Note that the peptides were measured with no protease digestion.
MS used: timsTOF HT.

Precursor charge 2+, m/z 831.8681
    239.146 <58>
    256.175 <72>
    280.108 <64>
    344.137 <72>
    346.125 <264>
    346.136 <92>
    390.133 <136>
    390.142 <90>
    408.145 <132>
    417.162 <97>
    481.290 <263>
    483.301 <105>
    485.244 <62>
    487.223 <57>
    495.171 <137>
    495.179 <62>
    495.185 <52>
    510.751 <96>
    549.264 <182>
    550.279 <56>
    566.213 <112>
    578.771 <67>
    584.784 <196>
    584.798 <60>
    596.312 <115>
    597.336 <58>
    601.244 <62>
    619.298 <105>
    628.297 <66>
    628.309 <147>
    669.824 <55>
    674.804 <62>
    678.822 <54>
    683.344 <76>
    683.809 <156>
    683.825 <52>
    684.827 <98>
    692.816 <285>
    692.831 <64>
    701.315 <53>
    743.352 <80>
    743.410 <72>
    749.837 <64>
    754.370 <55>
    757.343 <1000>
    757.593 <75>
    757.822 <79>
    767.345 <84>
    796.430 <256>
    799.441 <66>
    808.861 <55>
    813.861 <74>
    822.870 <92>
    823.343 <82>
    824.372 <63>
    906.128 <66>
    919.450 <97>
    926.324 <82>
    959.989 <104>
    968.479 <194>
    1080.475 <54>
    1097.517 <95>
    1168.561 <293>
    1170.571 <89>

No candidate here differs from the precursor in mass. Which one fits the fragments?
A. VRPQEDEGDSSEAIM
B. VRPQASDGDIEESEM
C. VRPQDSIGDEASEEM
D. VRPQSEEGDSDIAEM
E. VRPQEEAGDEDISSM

Candidate C. Matched b and y fragment ions: 3 for A, 8 for B, 16 for C, 4 for D and 3 for E.

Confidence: 99%
What each peak is: b_2-NH3 = 239.146; b_2 = 256.175; internal SEE = 346.125; y_3-H2O = 390.133; y_3 = 408.145; internal EASE = 417.162; b_4 = 481.290; y_4 = 495.179; b_10^2 = 549.264; y_5 = 566.213; b_11^2 = 584.784; b_5 = 596.312; b_12-H2O^2 = 619.298; b_12^2 = 628.297; b_6 = 683.344; b_13-H2O^2 = 683.809; b_13^2 = 692.816; b_14^2 = 757.343; b_7 = 796.430; precursor-H2O^2 = 822.870; precursor-NH3^2 = 823.343; b_9 = 968.479; b_10 = 1097.517; b_11 = 1168.561